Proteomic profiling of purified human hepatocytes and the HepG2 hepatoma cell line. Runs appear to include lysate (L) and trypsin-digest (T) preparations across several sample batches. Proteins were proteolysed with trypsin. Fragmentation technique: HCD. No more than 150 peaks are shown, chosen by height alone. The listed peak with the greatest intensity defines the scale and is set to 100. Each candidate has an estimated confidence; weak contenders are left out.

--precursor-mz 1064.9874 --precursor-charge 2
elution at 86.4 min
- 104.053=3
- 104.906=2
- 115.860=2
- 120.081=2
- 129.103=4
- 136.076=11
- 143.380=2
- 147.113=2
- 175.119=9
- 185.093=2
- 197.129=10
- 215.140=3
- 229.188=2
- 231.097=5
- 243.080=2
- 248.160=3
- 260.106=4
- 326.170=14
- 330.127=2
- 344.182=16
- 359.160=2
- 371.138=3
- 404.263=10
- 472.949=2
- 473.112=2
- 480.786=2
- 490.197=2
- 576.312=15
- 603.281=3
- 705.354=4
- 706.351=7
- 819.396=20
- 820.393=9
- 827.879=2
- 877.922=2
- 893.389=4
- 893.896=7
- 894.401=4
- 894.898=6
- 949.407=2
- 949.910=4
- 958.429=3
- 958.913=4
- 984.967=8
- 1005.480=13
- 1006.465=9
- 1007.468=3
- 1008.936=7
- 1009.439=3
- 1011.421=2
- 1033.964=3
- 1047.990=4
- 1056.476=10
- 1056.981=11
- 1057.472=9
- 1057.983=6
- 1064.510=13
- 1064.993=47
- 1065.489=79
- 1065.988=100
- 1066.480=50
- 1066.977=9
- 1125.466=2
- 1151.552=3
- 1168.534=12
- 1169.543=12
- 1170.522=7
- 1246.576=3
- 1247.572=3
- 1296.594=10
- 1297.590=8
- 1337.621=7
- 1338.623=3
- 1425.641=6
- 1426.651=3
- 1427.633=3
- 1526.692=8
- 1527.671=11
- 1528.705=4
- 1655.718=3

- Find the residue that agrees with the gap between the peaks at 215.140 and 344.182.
  Peak-to-peak difference 129.042; matches glutamate (E), residue mass 129.043.

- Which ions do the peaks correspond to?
  147.113 -> y1 +K, 248.160 -> y2 +T, 404.263 -> y3 +R, 576.312 -> y5 +GD, 705.354 -> y6 +E, 819.396 -> y7 +N, 1005.480 -> y8 +W, 1168.534 -> y9 +Y, 1296.594 -> y10 +Q, 1425.641 -> y11 +E, 1526.692 -> y12 +T, 827.879 -> y13^2+ +Q, 893.389 -> y14^2+ +M, 215.140 -> b2 +LT, 344.182 -> b3 +E, 603.281 -> b5 +MQ, 129.103 -> y1-18, 949.407 -> y15-17^2+, 197.129 -> b2-18, 326.170 -> b3-18, 1056.476 -> precursor-17^2+, 231.097 -> internal TE, 260.106 -> internal MQ, 490.197 -> internal TEMQ, 104.053 -> immonium M, 136.076 -> immonium Y, 820.393 -> y7 isotope, 893.896 -> y14^2+ isotope, 894.401 -> y14^2+ 2nd isotope, 894.898 -> y14^2+ 3rd isotope, 949.910 -> y15-17^2+ isotope, 1056.981 -> precursor-17^2+ isotope, 1169.543 -> y9 isotope, 1297.590 -> y10 isotope, 1426.651 -> y11 isotope

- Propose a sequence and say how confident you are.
  LTEMQTEQYWNEGDRTK
Estimated confidence: 99%

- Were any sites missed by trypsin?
  1 in total, after R15.